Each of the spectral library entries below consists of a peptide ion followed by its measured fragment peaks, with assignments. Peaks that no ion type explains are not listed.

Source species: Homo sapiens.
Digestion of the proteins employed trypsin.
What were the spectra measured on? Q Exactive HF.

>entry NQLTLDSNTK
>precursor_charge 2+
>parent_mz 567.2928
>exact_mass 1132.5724
84.045 (I=0.31)[immonium Q-NH3] 84.081 (I=0.34)[immonium K-NH3] 86.097 (I=0.60)[immonium L/I] 87.056 (I=0.27)[a1] 88.040 (I=0.15)[immonium D]
101.071 (I=0.52)[immonium Q] 129.102 (I=0.46)[y1-H2O] 147.112 (I=0.15)[y1] 226.081 (I=0.60)[b2-NH3] 243.108 (I=0.95)[b2]
356.192 (I=0.25)[b3] 449.232 (I=0.17)[y4] 564.256 (I=0.29)[y5] 677.341 (I=0.32)[y6] 778.394 (I=1.00)[y7]
891.480 (I=0.72)[y8]
Match confidence: near certain